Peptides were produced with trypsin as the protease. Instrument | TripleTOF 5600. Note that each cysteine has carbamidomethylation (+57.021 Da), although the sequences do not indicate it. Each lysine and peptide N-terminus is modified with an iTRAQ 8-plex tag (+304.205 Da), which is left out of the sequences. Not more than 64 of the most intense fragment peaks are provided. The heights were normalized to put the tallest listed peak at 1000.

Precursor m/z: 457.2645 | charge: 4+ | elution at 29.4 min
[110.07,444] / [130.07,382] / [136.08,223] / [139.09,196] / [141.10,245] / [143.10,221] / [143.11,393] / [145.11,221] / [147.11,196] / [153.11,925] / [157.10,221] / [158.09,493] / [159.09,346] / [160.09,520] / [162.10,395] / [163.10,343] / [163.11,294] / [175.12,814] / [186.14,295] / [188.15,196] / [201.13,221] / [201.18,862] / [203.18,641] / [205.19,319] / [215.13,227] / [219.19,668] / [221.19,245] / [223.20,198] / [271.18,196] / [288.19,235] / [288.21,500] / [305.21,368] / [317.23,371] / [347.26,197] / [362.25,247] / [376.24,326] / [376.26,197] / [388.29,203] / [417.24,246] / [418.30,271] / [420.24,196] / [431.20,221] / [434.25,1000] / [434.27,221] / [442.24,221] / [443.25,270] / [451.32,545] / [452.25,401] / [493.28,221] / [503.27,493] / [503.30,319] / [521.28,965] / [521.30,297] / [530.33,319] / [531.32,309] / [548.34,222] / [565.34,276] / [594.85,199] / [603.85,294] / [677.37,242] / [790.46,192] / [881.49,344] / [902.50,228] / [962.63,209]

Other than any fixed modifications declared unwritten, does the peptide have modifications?
No.

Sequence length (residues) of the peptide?
A total of 10 residues.

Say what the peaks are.
175.12 (y1); 288.21 (y2); 417.24 (y3); 530.33 (y4); 962.63 (y5); 603.85 (y7++); 521.28 (b2); 271.18 (y2-NH3); 594.85 (y7-H2O++); 503.27 (b2-H2O); 305.21 (whole tag)

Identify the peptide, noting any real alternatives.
{"ESVEDKLELR": 0.99}